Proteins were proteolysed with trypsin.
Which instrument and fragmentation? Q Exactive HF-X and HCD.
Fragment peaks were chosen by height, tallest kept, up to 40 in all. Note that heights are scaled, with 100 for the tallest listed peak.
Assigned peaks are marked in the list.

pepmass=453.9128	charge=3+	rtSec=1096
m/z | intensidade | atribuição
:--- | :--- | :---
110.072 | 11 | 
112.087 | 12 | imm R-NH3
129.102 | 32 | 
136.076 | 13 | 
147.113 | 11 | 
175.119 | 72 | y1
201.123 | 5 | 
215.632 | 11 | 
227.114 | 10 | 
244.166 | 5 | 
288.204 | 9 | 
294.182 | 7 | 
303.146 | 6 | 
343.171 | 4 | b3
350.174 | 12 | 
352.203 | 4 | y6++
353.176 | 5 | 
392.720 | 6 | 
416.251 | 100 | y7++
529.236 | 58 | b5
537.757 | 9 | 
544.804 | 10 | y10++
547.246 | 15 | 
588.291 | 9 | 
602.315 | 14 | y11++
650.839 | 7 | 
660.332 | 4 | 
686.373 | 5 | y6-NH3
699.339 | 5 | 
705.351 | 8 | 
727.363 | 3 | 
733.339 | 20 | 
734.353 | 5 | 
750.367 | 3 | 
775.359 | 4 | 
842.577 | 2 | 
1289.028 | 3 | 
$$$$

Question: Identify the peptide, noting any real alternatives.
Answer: RDAADKPRGFAR, probability 99%

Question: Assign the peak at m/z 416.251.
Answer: Ion y7++ is the peak at m/z 416.251: the last 7 residues (KPRGFAR), charge 2+.

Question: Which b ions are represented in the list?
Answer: b3 and b5.

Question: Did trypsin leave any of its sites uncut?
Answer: The chain stayed uncut after R1 and R8, which makes 2.